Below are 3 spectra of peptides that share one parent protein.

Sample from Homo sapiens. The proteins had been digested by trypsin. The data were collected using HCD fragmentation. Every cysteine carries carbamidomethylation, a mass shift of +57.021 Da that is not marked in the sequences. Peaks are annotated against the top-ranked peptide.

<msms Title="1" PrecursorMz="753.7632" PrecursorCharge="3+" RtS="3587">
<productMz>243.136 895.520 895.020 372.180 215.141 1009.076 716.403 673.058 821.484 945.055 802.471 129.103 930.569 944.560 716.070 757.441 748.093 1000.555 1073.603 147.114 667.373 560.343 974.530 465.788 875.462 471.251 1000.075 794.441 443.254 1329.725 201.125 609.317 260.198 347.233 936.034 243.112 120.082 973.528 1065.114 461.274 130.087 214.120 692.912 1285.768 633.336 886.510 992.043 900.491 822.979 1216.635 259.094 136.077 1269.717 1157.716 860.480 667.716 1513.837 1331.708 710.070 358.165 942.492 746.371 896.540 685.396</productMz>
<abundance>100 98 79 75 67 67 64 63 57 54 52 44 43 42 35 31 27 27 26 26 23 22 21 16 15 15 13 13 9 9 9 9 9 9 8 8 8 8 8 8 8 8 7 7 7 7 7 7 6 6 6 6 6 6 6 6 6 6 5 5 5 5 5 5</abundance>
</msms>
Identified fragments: 243.14 is b2 | 895.52 is y15++ 13C | 895.02 is y15++ | 372.18 is b3 | 215.14 is a2 | 1009.08 is y17++ | 716.40 is y18+++ 13C | 673.06 is y17+++ | 821.48 is y14++ | 945.06 is y16++ 13C | 802.47 is y7 | 129.10 is y1-H2O | 930.57 is y8 | 944.56 is y16++ | 716.07 is y18+++ | 757.44 is y13++ | 748.09 is p-NH3+++ | 1000.56 is b17++ | 1073.60 is y18++ | 147.11 is y1 | 560.34 is y5 | 974.53 is b8 | 465.79 is y8++ | 875.46 is b7 | 471.25 is b4 | 1000.08 is y17-H2O++ | 443.25 is a4 | 1329.73 is b11 | 201.13 is int SL | 260.20 is y2 | 347.23 is y3 | 936.03 is y16-NH3++ | 243.11 is int QN | 120.08 is imm(F) | 461.27 is y4 | 130.09 is y1-NH3 | 214.12 is int VN | 692.91 is y12++ | 1285.77 is y11 | 886.51 is y15-NH3++ | 992.04 is b17-NH3++ | 1216.64 is b10 | 259.09 is int EE | 1157.72 is y10 | 358.17 is int EEV
Matches:
* IEEVFKEVQNLKEIVNSLK 99%

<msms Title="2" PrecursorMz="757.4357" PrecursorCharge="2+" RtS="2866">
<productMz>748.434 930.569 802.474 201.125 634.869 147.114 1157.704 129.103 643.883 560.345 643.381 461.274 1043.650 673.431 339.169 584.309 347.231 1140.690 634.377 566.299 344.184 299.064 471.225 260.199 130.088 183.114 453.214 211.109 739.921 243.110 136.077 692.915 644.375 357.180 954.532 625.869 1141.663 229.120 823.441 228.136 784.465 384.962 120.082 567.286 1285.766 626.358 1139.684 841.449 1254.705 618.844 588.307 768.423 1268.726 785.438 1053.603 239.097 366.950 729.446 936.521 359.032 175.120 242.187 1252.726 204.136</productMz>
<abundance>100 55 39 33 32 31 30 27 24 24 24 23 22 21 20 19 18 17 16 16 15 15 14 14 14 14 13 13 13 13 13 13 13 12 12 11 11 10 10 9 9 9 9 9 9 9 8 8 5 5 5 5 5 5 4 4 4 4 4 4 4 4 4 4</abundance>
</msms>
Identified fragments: 748.43 is p-H2O++ | 930.57 is y8 | 802.47 is y7 | 201.13 is a2 | 634.87 is y11-NH3++ | 147.11 is y1 | 1157.70 is y10 | 129.10 is y1-H2O | 643.88 is y11++ 13C | 560.35 is y5 | 643.38 is y11++ | 461.27 is y4 | 1043.65 is y9 | 673.43 is y6 | 339.17 is b3-H2O | 584.31 is b5 | 347.23 is y3 | 634.38 is y11-H2O++ | 566.30 is b5-H2O | 471.23 is b4 | 260.20 is y2 | 130.09 is y1-NH3 | 453.21 is b4-H2O | 211.11 is b2-H2O | 243.11 is int QN | 692.92 is y12++ | 357.18 is b3 | 954.53 is b8 | 229.12 is b2 | 823.44 is b7-H2O | 228.14 is int VQ | 784.47 is y7-H2O | 567.29 is b5-NH3 | 1285.77 is y11 | 1139.68 is y10-H2O | 841.45 is b7 | 1268.73 is y11-NH3 | 1053.60 is b9 | 936.52 is b8-H2O | 242.19 is y2-H2O
Matches:
* EVQNLKEIVNSLK 99%

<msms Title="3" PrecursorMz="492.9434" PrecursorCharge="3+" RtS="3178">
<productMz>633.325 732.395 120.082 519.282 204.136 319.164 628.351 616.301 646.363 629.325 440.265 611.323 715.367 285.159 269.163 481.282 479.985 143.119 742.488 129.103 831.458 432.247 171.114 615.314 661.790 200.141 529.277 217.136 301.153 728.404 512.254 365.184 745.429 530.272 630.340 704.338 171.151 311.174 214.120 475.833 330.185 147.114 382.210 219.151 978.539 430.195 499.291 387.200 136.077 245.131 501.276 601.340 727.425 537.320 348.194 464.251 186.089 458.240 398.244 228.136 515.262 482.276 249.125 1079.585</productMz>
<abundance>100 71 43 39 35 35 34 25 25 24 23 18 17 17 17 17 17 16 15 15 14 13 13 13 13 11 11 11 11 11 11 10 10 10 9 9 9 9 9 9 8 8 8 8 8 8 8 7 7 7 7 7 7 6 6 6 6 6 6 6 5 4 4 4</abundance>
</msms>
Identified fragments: 633.33 is y6 | 732.40 is y7 | 120.08 is imm(F) | 519.28 is y5 | 204.14 is y2 | 319.16 is y3 | 628.35 is b6-H2O | 616.30 is y6-NH3 | 646.36 is b6 | 715.37 is y7-NH3 | 285.16 is b3 | 481.28 is b5-H2O | 143.12 is a2 | 129.10 is y1-H2O | 831.46 is y8 | 432.25 is y4 | 171.11 is b2 | 615.31 is y6-H2O | 200.14 is int NL-CO | 301.15 is y3-H2O | 728.40 is b7-NH3 | 745.43 is b7 | 214.12 is int VN | 330.19 is int TFV-H2O | 147.11 is y1 | 978.54 is y9 | 430.20 is int NSLD | 499.29 is b5 | 501.28 is y5-H2O | 727.43 is b7-H2O | 348.19 is int TFV | 186.09 is int AN | 398.24 is b4 | 228.14 is int NL | 249.13 is int TF | 1079.59 is y10
Matches:
* VANLTFVVNSLDGK 99%

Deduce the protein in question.
Fibroleukin (FGL2, Q14314).

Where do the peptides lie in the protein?
IEEVFKEVQNLKEIVNSLK (75-93), EVQNLKEIVNSLK (81-93), VANLTFVVNSLDGK (177-190).

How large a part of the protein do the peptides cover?
Sequence coverage is 8% (33 of 439 residues).